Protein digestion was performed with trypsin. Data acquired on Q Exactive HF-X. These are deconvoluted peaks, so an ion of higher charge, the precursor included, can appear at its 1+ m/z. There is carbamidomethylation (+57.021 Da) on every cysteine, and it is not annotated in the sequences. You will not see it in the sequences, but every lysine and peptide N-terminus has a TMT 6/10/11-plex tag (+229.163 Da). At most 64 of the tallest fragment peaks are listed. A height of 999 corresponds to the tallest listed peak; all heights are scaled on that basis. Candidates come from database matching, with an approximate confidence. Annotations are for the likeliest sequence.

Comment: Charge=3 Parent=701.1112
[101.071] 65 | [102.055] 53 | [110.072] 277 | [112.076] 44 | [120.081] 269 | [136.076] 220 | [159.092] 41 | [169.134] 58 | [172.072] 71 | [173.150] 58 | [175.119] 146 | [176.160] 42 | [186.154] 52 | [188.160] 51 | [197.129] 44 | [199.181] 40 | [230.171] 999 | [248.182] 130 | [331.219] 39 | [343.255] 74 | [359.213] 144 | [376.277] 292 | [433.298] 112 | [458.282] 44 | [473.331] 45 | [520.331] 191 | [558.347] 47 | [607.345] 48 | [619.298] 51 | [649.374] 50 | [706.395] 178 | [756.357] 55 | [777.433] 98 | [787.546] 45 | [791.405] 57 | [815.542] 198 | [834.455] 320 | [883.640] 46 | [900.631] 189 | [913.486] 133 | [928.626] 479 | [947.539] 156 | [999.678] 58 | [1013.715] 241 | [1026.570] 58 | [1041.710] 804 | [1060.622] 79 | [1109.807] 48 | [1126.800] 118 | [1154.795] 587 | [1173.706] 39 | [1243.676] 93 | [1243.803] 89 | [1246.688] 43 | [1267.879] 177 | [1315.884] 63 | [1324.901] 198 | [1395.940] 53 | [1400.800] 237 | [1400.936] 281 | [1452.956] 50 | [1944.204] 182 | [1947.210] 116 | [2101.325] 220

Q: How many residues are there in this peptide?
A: 14 amino acid residues.

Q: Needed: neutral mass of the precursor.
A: 2100.312 Da [(m/z − 1.00728) × 3].

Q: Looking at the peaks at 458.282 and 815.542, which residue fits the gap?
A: Gap 357.260: lysine (K) with a TMT 6/10/11-plex tag, residue mass 357.258.

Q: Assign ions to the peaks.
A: y1 +K 376.28, y2 +G 433.30, y3 +S 520.33, y4 +E 649.37, y5 +G 706.40, y6 +A 777.43, y7 +G 834.46, y8 +L 947.54, y9 +L 1060.62, y10 +L 1173.71, b1 +E 359.21, b2 +V 458.28, b3 +K 815.54, b4 +L 928.63, b5 +L 1041.71, b6 +L 1154.80, b7 +L 1267.88, b8 +G 1324.90, b9 +A 1395.94, b10 +G 1452.96, a1 331.22, a3 787.55, a4 900.63, a5 1013.72, a6 1126.80, precursor 2101.33, E immonium 102.06, whole tag 230.17

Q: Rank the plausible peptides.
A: EVKLLLLGAGESGK - 0.99

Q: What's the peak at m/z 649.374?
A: The signal at m/z 649.374 is annotated y4: the last 4 residues (ESGK), charge 1+.

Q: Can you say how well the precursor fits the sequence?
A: Compared with the calculated m/z (701.1115), the error amounts to -0.4 ppm.

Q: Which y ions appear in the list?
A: y1, y2, y3, y4, y5, y6, y7, y8, y9 and y10.